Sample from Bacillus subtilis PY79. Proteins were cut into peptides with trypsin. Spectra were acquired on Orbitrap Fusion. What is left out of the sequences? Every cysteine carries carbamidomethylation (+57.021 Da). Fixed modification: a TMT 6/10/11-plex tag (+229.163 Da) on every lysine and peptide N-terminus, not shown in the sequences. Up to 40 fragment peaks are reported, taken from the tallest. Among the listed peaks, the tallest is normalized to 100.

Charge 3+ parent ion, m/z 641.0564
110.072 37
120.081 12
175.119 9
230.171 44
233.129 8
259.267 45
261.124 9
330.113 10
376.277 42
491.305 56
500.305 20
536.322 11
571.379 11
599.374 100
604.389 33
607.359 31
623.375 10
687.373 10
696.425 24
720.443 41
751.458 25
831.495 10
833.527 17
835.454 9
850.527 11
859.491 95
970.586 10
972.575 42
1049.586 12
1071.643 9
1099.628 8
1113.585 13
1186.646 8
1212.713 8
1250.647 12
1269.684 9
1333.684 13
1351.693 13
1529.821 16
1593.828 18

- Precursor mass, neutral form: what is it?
  1920.147 Da, which is the difference m/z − 1.00728 multiplied by 3.

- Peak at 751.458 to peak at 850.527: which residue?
  The spacing comes out at 99.069. That corresponds to valine (V), residue mass 99.068.

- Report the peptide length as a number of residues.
  13 residues long.

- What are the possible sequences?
  NVGVPYIVVFLN[Deamidated]K
How sure: near certain

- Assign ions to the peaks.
  - imm. F, 120.081
- cleaved tag, 230.171
- PY-CO internal, 233.129
- PY internal, 261.124
- y1, 376.277
- y2, 491.305
- b3, 500.305
- a4, 571.379
- b4, 599.374
- y3, 604.389
- b5, 696.425
- y4, 751.458
- a6, 831.495
- y5, 850.527
- b6, 859.491
- b7, 972.575
- b8, 1071.643